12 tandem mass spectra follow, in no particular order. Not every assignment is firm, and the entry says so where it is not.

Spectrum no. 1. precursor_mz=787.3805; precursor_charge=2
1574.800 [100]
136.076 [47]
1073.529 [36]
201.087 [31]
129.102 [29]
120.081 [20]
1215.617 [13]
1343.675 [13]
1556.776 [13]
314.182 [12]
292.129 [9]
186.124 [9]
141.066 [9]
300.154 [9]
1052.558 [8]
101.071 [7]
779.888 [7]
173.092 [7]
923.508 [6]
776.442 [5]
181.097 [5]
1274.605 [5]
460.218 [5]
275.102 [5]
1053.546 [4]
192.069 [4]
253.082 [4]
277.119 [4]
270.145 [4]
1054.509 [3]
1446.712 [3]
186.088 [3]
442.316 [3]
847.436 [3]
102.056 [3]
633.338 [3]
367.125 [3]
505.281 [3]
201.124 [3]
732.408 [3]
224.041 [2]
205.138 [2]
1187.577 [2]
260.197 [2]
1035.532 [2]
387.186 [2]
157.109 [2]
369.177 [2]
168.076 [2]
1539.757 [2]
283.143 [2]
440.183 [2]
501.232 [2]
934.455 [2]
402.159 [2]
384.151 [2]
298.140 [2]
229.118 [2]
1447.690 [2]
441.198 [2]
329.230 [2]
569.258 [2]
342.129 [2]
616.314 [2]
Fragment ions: -
Proposed peptides: no peptide assigned
Precursor neutral mass: 1572.746 Da

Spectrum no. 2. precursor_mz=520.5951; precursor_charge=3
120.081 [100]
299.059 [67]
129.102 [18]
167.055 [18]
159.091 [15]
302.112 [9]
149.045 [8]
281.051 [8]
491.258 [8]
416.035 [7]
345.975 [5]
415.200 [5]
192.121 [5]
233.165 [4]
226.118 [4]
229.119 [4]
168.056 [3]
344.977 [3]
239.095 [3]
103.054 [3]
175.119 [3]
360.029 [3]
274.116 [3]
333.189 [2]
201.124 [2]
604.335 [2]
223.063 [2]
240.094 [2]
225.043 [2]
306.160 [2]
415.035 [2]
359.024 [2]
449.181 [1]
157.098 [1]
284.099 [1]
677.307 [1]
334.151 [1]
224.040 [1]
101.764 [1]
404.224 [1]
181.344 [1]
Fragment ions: 175.119: y1 +R | 333.189: y3 +AS | 404.224: y4 +A | 491.258: y5 +S | 604.335: y6 +I | 157.098: b2 +GV | 226.118: b3-18 | 129.102: a2 | 201.124: IS internal | 120.081: imm(F)
Proposed peptides: {"GVSSMQAFFISAASR selected as M+1": "75%"}
Precursor neutral mass: 1558.763 Da (M+1 peak)

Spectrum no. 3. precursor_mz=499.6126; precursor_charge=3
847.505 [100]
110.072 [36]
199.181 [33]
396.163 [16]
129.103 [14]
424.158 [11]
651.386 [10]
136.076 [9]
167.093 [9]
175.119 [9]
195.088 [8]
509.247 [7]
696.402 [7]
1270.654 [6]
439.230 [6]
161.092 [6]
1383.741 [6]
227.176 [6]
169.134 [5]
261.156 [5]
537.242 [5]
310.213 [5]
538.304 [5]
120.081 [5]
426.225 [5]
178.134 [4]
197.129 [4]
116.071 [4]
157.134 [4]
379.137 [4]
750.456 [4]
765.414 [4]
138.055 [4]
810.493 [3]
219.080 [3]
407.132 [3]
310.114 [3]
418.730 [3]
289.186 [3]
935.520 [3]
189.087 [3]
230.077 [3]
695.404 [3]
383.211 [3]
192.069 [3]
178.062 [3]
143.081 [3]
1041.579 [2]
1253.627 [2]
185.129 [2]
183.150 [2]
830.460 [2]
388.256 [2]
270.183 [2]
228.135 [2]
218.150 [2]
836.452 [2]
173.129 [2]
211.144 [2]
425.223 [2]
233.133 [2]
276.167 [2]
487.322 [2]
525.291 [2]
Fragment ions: 175.119: y1 +R | 276.167: y2 +T | 439.230: y3 +Y | 538.304: y4 +V | 651.386: y5 +L | 750.456: y6 +V | 847.505: y7 +P | 1041.579: y9 +GH | 1270.654: y11 +ND | 1383.741: y12 +L | 227.176: b2 +IL | 1253.627: y11-17 | 199.181: a2 | 167.093: GH-28 internal | 169.134: PV-28 internal | 195.088: GH internal | 197.129: PV internal | 228.135: LN internal | 230.077: ND internal | 310.114: DGH internal | 310.213: PVL internal | 424.158: NDGH internal | 110.072: imm(H) | 136.076: imm(Y)
Proposed peptides: {"ILNDGHPVLVYTR": "99%"}
Molecular formula: C68H109N19O19 | Intensity explained: 65% | Precursor neutral mass: 1495.816 Da

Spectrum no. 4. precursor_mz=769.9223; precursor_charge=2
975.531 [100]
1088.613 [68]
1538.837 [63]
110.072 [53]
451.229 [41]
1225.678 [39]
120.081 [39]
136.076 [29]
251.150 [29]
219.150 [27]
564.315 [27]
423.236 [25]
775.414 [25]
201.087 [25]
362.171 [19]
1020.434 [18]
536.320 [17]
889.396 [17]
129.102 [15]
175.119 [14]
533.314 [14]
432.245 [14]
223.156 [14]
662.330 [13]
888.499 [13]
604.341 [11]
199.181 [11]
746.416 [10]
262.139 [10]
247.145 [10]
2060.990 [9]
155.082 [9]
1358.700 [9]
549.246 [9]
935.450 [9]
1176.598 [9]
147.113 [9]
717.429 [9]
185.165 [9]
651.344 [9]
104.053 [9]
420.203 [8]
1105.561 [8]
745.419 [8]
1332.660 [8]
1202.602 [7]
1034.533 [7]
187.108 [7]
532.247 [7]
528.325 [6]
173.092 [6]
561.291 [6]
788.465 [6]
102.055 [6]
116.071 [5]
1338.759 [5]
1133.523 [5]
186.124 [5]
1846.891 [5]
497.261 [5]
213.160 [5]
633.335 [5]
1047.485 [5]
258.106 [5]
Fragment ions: 175.119: y1 +R | 420.203: y3 +NM | 549.246: y4 +E | 662.330: y5 +I | 775.414: y6 +L | 888.499: y7 +I | 975.531: y8 +S | 1088.613: y9 +L | 1225.678: y10 +H | 1338.759: y11 +L | 201.087: b2 +GE[Methyl] | 451.229: b4 +LH | 564.315: b5 +L | 651.344: b6 +S | 604.341: y10-18^2 | 633.335: b6-18 | 746.416: b7-18 | 173.092: a2 | 423.236: a4 | 536.320: a5 | 1538.837: precursor | 223.156: LH-28 internal | 251.150: LH internal | 102.055: imm(E) | 104.053: imm(M) | 110.072: imm(H)
Proposed peptides: {"GE[Methyl]LHLSILIENMR": "90%"}
Molecular formula: C67H115N19O20S | Intensity explained: 61% | Precursor neutral mass: 1537.830 Da

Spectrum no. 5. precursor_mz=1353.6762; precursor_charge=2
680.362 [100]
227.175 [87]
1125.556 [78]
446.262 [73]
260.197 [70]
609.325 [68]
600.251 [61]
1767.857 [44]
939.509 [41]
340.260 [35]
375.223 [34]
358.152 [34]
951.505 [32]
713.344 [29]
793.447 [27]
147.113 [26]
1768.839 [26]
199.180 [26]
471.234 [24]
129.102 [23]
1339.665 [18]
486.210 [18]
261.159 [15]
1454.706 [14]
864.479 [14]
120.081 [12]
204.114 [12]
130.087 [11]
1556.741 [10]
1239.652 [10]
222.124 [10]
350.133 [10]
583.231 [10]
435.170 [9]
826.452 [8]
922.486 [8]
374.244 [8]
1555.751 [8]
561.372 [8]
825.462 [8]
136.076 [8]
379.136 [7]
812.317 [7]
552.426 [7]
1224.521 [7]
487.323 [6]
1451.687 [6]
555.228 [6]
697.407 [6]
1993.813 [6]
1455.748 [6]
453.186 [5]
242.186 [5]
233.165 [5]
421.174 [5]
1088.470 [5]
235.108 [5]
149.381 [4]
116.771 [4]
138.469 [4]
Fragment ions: 147.113: y1 +K | 260.197: y2 +L | 375.223: y3 +D | 446.262: y4 +A | 609.325: y5 +Y | 680.362: y6 +A | 793.447: y7 +I | 864.479: y8 +A | 951.505: y9 +S | 1125.556: y10 +C[+71.0371] | 1454.706: y13 +DTI | 1555.751: y14 +T | 1767.857: y16 +PD | 227.175: b2 +IL | 340.260: b3 +I | 487.323: b4 +F | 697.407: b6 +GH[+15.9949] | 825.462: b7 +Q | 939.509: b8 +N | 129.102: y1-18 | 130.087: y1-17 | 242.186: y2-18 | 922.486: b8-17 | 1451.687: b13-17 | 199.180: a2 | 233.165: IF-28 internal | 235.108: AY internal | 261.159: IF internal | 350.133: YAD internal | 358.152: FGH[+15.9949] internal | 374.244: LIF internal | 421.174: AYAD internal | 453.186: GH[+15.9949]QN internal | 471.234: IFGH[+15.9949] internal | 486.210: FGH[+15.9949]Q internal | 120.081: imm(F) | 136.076: imm(Y) | 1556.741: y14 13C
Proposed peptides: {"ILIFGH[+15.9949]QNPDTDTIC[+71.0371]SAIAYADLK": "40%"}
Precursor neutral mass: 2705.338 Da

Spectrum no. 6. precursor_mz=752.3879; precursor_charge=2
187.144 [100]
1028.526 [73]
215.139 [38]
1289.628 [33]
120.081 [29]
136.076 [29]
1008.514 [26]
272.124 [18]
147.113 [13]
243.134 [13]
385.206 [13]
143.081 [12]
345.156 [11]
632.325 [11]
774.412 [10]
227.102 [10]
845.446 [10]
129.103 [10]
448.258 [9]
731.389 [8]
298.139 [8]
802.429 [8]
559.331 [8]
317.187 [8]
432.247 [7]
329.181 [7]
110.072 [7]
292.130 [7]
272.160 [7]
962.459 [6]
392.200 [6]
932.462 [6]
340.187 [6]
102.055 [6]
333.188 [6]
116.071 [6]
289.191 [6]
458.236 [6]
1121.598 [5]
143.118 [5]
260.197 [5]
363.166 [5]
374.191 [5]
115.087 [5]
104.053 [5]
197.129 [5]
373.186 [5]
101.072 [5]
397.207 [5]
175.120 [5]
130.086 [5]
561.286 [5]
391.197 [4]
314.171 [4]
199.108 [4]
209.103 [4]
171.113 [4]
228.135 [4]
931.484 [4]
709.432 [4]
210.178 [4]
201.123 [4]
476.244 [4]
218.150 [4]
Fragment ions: 147.113: y1 +K | 432.247: y4 +AAE[Methyl] | 561.286: y5 +E | 632.325: y6 +A | 731.389: y7 +V | 802.429: y8 +A | 931.484: y9 +E | 1028.526: y10 +P | 1289.628: y13 +GGF | 215.139: b2 +TI | 272.160: b3 +G | 329.181: b4 +G | 476.244: b5 +F | 129.103: y1-18 | 130.086: y1-17 | 197.129: b2-18 | 458.236: b5-18 | 187.144: a2 | 448.258: a5 | 115.087: AA-28 internal | 143.081: AA internal | 143.118: IG-28 internal | 171.113: IG internal | 199.108: PE-28 internal | 227.102: PE internal | 228.135: IGG internal | 272.124: AEA internal | 298.139: PEA internal | 397.207: PEAV internal | 102.055: imm(E) | 120.081: imm(F)
Proposed peptides: {"TIGGFPEAVAEAAE[Methyl]K": "85%"}
Molecular formula: C67H106N16O23 | Intensity explained: 65% | Precursor neutral mass: 1502.761 Da

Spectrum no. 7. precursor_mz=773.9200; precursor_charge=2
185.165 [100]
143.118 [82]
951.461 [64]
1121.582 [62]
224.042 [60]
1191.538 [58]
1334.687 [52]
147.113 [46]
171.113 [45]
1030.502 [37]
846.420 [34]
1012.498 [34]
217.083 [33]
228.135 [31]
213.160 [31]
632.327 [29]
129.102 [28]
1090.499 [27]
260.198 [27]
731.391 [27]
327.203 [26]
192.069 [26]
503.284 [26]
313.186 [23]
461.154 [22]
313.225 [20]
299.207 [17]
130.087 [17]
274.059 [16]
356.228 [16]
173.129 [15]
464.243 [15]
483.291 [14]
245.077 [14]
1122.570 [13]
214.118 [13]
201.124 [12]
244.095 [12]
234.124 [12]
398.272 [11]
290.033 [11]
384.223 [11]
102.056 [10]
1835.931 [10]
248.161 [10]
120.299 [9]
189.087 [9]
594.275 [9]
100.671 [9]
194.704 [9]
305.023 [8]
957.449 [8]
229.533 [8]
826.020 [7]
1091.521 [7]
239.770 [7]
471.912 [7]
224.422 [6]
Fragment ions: 147.113: y1 +K | 464.243: y4 +E[Methyl]SS | 951.461: y9 | 1121.582: y11 +GL | 1334.687: y14 +GGV | 213.160: b2 +VI | 327.203: b4 +GG | 483.291: b6 +VG | 129.102: y1-18 | 130.087: y1-17 | 185.165: a2 | 299.207: a4 | 214.118: GGV internal | 228.135: IGG internal | 102.056: imm(E)
Proposed peptides: {"VIGGVGLGTSLEE[Methyl]SSK": "30%"}
Precursor neutral mass: 1545.825 Da

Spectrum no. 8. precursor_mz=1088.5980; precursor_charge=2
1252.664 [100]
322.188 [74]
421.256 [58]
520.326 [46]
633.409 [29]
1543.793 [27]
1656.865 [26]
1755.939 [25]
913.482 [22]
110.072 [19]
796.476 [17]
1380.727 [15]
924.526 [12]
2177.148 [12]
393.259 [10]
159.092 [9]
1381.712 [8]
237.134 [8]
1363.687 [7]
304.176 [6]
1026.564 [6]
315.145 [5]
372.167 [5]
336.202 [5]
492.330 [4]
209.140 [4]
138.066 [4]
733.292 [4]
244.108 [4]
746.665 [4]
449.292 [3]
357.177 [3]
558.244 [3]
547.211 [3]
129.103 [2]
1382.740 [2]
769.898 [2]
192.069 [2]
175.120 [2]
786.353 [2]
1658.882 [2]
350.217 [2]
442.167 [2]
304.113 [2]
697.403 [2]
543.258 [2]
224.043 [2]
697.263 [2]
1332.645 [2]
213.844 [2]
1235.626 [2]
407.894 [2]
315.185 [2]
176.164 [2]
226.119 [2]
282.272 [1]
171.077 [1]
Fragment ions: 175.120: y1 +R | 913.482: y9 | 1026.564: y10 +I | 1252.664: y12 +PE | 1380.727: y13 +Q | 1543.793: y14 +Y | 1656.865: y15 +L | 1755.939: y16 +V | 322.188: b3 +ALH | 421.256: b4 +V | 520.326: b5 +V | 633.409: b6 +L | 796.476: b7 +Y | 924.526: b8 +Q | 1235.626: y12-17 | 1363.687: y13-17 | 304.176: b3-18 | 393.259: a4 | 492.330: a5 | 209.140: HV-28 internal | 226.119: QP internal | 237.134: HV internal | 336.202: HVV internal | 350.217: LHV internal | 110.072: imm(H)
Proposed peptides: {"ALHVVLYQPEIPANTGNIAR": "90%"}
Molecular formula: C98H158N28O28 | Intensity explained: 84% | Precursor neutral mass: 2175.181 Da

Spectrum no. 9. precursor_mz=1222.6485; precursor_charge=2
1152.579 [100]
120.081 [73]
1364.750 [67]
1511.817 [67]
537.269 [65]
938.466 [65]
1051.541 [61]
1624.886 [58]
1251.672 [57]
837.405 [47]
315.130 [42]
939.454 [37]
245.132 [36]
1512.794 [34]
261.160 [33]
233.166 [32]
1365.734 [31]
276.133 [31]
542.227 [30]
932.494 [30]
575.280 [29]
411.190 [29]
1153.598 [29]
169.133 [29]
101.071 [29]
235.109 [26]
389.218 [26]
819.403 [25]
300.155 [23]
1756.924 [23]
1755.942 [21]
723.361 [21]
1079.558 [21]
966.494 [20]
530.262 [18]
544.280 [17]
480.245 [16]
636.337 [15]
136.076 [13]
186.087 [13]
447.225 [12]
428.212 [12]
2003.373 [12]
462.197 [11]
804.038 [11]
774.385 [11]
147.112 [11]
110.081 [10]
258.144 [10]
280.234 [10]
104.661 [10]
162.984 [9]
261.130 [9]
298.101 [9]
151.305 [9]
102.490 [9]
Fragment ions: 147.112: y1 +K | 480.245: y4 +GFE | 537.269: y5 +G | 636.337: y6 +V | 723.361: y7 +S | 837.405: y8 +N | 938.466: y9 +T | 1051.541: y10 +L | 1152.579: y11 +T | 1251.672: y12 +V | 1364.750: y13 +L | 1511.817: y14 +F | 1624.886: y15 +L | 1755.942: y16 +M | 261.160: b2 +LF | 389.218: b3 +Q | 575.280: b5 +GE | 819.403: b7 +IM | 932.494: b8 +L | 1079.558: b9 +F | 258.144: y2-18 | 233.166: a2 | 186.087: QG internal | 245.132: IM internal | 276.133: FQ internal | 300.155: GEI internal | 315.130: QGE internal | 428.212: QGEI internal | 462.197: FQGE internal | 101.071: imm(Q) | 120.081: imm(F)
Proposed peptides: {"LFQGEIMLFLVTLTNSVGGFEK selected as M+1": "99%"}
Molecular formula: C114H179N25O32S | Intensity explained: 72% | Precursor neutral mass: 2443.282 Da (M+1 peak)

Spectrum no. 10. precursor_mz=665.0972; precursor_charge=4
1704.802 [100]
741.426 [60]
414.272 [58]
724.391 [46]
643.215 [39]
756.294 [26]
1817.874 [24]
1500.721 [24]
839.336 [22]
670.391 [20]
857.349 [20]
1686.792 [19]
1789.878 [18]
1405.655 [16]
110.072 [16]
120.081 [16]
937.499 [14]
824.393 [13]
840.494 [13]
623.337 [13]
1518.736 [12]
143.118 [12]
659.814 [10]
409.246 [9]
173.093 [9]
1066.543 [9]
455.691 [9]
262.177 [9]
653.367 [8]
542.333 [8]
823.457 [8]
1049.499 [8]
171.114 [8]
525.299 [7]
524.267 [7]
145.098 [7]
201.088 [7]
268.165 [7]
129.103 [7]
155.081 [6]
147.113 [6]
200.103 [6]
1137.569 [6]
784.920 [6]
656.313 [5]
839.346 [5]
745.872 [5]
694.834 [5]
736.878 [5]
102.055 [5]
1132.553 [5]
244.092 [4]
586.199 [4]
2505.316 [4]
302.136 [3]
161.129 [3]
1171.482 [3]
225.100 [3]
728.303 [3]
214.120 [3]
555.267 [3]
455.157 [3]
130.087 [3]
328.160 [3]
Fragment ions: 147.113: y1 +K | 414.272: y4 +PGI | 542.333: y5 +Q | 670.391: y6 +Q | 741.426: y7 +A | 840.494: y8 +V | 555.267: b6 | 656.313: b7 +T | 1132.553: b11 | 659.814: b13^2 +AD | 1405.655: b14 +S | 1518.736: b15 +L | 824.393: b16^2 +E | 1704.802: b17 +G | 1817.874: b18 +L | 129.103: y1-18 | 130.087: y1-17 | 525.299: y5-17 | 653.367: y6-17 | 1500.721: b15-18 | 1686.792: b17-18 | 143.118: GL-28 internal | 155.081: PG internal | 171.114: GL internal | 200.103: AQ internal | 214.120: GGV internal | 268.165: PGI internal | 328.160: AQQ internal | 102.055: imm(E) | 110.072: imm(H) | 120.081: imm(F)
Proposed peptides: {"FGGGVHTPELHADSLEGLVAQQPGIK": "99%"}
Molecular formula: C118H185N33O37 | Intensity explained: 60% | Precursor neutral mass: 2656.360 Da

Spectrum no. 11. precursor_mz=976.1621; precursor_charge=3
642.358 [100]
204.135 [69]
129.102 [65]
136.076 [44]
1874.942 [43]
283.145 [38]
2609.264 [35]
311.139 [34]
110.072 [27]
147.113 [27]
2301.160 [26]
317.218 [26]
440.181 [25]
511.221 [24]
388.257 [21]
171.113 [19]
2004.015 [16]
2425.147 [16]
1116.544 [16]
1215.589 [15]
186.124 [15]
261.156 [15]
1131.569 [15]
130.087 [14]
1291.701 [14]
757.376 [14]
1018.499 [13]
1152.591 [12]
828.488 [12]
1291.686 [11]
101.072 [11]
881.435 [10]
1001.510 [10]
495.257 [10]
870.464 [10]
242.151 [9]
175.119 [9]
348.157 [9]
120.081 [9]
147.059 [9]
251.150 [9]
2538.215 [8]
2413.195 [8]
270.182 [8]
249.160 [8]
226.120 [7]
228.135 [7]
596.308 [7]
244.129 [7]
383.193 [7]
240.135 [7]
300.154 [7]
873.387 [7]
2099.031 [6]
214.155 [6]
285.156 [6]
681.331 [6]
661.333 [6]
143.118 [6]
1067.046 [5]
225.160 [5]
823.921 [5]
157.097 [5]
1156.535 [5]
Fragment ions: 147.113: y1 +K | 261.156: y2 +N | 495.257: y4 +AY | 881.435: y8 | 1018.499: y9 +H | 1131.569: y10 +L | 242.151: b2 +QI | 129.102: y1-18 | 130.087: y1-17 | 244.129: y2-17 | 2609.264: y23-18 | 661.333: b6-17 | 2413.195: b22-18 | 101.072: a1 | 214.155: a2 | 228.135: AGV internal | 300.154: IGE internal | 110.072: imm(H) | 136.076: imm(Y)
Proposed peptides: {"QIGELHLAGVC[+71.0371]TDIC[+71.0371]VLHTAVDAYNK selected as M+1": "90%"}
Precursor neutral mass: 2925.464 Da (M+1 peak)

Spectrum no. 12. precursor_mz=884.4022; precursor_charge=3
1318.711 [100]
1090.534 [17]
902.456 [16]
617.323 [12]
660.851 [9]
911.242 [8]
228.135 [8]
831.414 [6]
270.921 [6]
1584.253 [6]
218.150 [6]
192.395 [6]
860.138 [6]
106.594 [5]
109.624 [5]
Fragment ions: 218.150: y2 +AK | 617.323: y6 | 831.414: y8 +E[Methyl]A | 902.456: y9 +A | 1090.534: y11 +ST
Proposed peptides: {"GSDESDDAKTEAQVQSTAE[Methyl]AGQDVAK": "35%"}
Precursor neutral mass: 2650.185 Da

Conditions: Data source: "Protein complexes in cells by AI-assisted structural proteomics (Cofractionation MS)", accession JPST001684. The sample derives from Bacillus subtilis subsp. subtilis str. 168. Proteolysis was carried out with trypsin. The mass spectrometer was Q Exactive.